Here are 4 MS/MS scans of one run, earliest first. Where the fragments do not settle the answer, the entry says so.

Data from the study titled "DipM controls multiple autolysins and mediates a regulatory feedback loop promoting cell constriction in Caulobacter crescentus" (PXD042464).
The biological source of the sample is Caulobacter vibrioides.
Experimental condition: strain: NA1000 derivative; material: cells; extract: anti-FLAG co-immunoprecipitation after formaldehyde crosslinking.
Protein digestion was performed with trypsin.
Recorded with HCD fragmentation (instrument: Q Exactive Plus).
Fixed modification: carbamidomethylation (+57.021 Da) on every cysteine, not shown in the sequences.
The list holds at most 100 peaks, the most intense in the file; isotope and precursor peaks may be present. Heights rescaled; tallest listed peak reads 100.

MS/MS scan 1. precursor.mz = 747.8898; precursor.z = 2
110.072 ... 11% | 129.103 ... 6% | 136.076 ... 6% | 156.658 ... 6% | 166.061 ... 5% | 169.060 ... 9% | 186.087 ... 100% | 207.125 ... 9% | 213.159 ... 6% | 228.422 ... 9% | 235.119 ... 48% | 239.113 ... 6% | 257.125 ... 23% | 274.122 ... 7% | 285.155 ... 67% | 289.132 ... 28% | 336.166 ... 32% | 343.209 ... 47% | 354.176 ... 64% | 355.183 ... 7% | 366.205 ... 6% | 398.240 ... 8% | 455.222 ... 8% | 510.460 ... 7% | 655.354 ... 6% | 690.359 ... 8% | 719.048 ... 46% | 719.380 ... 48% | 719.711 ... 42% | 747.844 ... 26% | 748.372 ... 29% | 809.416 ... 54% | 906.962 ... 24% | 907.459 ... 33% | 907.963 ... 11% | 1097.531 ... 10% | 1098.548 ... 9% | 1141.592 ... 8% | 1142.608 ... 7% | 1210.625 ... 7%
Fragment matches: 110.07 -> Imm-H, 169.06 -> b2-NH3, 186.09 -> b2, 207.13 -> internal PH-CO, 213.16 -> internal VL, 235.12 -> internal PH, 239.11 -> y2-H2O, 257.13 -> y2, 274.12 -> internal LC, 285.16 -> b3, 289.13 -> internal CK, 336.17 -> y3-H2O, 354.18 -> y3, 355.18 -> y3 M+1, 398.24 -> b4, 455.22 -> y4, 719.38 -> y13++, 809.42 -> y8, 1097.53 -> y10, 1141.59 -> b11, 1210.63 -> y11
Likeliest peptide: GQVLCKPGSITPHT
ID confidence: firm, 99%
Alternatives: none

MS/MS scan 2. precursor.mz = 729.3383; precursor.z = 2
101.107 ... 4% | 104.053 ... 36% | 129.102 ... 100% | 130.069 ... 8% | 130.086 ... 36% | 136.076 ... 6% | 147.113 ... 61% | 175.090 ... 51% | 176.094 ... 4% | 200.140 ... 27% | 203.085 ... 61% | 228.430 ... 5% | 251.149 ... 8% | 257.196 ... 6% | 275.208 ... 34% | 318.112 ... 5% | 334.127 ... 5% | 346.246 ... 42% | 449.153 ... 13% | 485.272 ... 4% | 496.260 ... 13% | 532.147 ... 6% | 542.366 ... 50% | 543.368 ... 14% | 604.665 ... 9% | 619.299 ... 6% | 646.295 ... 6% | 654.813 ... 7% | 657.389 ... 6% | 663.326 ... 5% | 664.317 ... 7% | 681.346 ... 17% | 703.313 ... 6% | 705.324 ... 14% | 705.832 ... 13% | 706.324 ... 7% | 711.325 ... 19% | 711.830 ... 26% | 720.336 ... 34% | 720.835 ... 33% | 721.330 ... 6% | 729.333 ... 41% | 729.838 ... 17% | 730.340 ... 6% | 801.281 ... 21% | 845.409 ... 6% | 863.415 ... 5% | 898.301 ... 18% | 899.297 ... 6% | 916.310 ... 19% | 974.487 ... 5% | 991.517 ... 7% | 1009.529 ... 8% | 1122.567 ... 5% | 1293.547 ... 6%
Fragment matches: 101.11 -> Imm-K, 104.05 -> Imm-M, 129.10 -> y1-H2O, 130.09 -> y1-NH3, 147.11 -> y1, 175.09 -> a2, 176.09 -> a2 M+1, 200.14 -> internal AK, 203.09 -> b2, 257.20 -> y2-H2O, 275.21 -> y2, 318.11 -> internal AMD, 334.13 -> b3, 346.25 -> y3, 449.15 -> b4, 496.26 -> y9-H2O++, 542.37 -> y5, 543.37 -> y5 M+1, 619.30 -> y11-H2O++, 654.81 -> y12-H2O++, 664.32 -> y6-NH3, 681.35 -> y6, 720.34 -> parent-H2O++, 720.84 -> parent-H2O++ M+1, 721.33 -> parent-H2O++ M+2, 898.30 -> b8-H2O, 899.30 -> b8-H2O M+1, 916.31 -> b8, 991.52 -> y9-H2O, 1009.53 -> y9, 1293.55 -> b12-H2O
Likeliest peptide: MAMDSLQDPVAKK and an aluminium ion in place of three protons (+23.958 Da), position not fixed by the fragments
ID confidence: good, 90%
Alternatives: none

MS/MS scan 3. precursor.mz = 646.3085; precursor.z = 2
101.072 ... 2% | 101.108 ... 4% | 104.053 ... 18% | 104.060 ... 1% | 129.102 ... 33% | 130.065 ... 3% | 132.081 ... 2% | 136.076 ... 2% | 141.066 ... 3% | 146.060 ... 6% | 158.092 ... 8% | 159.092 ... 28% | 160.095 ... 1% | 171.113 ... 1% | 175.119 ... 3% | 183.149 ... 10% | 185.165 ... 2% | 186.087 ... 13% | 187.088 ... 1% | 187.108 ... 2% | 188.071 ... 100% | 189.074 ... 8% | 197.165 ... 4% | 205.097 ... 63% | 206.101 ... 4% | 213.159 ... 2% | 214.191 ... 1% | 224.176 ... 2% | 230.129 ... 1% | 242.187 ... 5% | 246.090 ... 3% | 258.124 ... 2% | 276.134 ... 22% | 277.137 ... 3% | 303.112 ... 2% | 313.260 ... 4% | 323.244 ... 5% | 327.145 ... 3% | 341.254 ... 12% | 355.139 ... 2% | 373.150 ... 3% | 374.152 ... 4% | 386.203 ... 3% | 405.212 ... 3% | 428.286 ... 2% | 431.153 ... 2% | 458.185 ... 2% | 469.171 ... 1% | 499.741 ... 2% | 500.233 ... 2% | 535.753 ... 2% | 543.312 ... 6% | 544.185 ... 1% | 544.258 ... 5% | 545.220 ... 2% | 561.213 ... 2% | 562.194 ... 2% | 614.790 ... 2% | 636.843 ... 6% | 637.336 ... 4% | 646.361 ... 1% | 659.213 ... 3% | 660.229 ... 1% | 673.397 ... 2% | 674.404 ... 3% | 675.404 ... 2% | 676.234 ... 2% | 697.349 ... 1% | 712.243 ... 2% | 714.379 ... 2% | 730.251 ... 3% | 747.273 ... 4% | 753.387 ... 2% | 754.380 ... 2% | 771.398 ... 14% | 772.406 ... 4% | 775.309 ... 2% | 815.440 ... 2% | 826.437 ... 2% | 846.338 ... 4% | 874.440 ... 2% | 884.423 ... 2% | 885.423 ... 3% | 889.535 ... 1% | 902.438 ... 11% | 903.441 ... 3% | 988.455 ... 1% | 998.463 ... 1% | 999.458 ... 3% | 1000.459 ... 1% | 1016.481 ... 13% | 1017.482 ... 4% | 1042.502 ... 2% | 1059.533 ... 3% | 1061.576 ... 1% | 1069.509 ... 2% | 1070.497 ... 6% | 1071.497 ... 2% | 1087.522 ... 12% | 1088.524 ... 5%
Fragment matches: 101.11 -> a1, 104.05 -> Imm-M, 158.09 -> internal NA-CO, 159.09 -> Imm-W, 160.10 -> Imm-W M+1, 185.17 -> internal IV-CO, 186.09 -> internal NA, 187.09 -> y1-H2O, 187.11 -> internal VS, 205.10 -> y1, 206.10 -> y1 M+1, 213.16 -> internal IV, 214.19 -> a2, 224.18 -> b2-H2O, 242.19 -> b2, 246.09 -> internal MN, 258.12 -> y2-H2O, 276.13 -> y2, 277.14 -> y2 M+1, 303.11 -> internal NGM, 313.26 -> a3, 323.24 -> b3-H2O, 341.25 -> b3, 373.15 -> y3-NH3, 374.15 -> internal GMNA, 386.20 -> b8++, 428.29 -> b4, 499.74 -> b10-H2O++, 500.23 -> b10-NH3++, 535.75 -> b11-NH3++, 543.31 -> b5, 544.26 -> b11++, 561.21 -> y5-NH3, 697.35 -> b7-NH3, 714.38 -> b7, 753.39 -> b8-H2O, 771.40 -> b8, 772.41 -> b8 M+1, 874.44 -> a9, 884.42 -> b9-H2O, 902.44 -> b9, 903.44 -> b9 M+1, 998.46 -> b10-H2O, 999.46 -> b10-NH3, 1000.46 -> b10-NH3 M+1, 1016.48 -> b10, 1017.48 -> b10 M+1, 1069.51 -> b11-H2O, 1070.50 -> b11-NH3, 1071.50 -> b11-NH3 M+1, 1087.52 -> b11, 1088.52 -> b11 M+1
Likeliest peptide: KIVSDGNGMNAW
ID confidence: firm, 99%
Alternatives: none

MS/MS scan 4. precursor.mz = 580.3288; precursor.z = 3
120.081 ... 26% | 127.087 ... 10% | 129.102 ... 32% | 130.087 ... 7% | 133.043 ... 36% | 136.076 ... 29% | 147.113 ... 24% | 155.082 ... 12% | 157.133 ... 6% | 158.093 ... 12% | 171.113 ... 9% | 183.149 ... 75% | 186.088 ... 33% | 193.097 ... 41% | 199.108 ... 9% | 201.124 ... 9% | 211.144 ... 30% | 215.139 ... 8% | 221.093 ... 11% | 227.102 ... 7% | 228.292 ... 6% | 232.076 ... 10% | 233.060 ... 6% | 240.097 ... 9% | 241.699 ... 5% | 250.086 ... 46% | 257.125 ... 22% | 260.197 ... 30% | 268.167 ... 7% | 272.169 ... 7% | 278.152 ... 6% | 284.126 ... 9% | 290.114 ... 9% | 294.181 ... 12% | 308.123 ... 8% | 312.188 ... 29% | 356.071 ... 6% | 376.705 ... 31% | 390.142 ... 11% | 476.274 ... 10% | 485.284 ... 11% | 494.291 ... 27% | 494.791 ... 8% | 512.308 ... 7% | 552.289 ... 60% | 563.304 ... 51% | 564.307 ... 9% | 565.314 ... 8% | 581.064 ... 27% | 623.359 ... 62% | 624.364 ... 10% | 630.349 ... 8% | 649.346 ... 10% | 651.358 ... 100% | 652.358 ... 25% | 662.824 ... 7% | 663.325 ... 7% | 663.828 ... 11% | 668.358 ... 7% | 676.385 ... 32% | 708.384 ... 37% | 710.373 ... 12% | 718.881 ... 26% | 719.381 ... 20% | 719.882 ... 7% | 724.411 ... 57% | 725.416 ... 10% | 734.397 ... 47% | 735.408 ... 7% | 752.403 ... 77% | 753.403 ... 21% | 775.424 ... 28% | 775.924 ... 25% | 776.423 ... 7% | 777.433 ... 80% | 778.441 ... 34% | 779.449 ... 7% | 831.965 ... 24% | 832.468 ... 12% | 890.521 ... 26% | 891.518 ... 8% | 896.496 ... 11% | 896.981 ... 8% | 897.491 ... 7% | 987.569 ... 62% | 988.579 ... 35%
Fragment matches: 129.10 -> y1-H2O, 130.09 -> y1-NH3, 147.11 -> y1, 171.11 -> internal TP-CO, 183.15 -> internal PL-CO, 199.11 -> internal TP, 201.12 -> internal VT, 211.14 -> internal PL, 215.14 -> internal LT, 260.20 -> y2, 376.71 -> b8++, 476.27 -> y4, 485.28 -> y9-H2O++, 494.29 -> y9++, 494.79 -> y9++ M+1, 512.31 -> internal PLTLS, 552.29 -> b6, 563.30 -> y5, 564.31 -> y5 M+1, 623.36 -> b13-H2O++, 651.36 -> b7, 652.36 -> b7 M+1, 676.39 -> y6, 724.41 -> a8, 725.42 -> a8 M+1, 734.40 -> b8-H2O, 752.40 -> b8, 753.40 -> b8 M+1, 777.43 -> y7, 778.44 -> y7 M+1, 779.45 -> y7 M+2, 890.52 -> y8, 891.52 -> y8 M+1, 987.57 -> y9, 988.58 -> y9 M+1
Likeliest peptide: ARLN(-nh3)GGVTPLTLSSELK
ID confidence: fair, 70%
Alternatives: none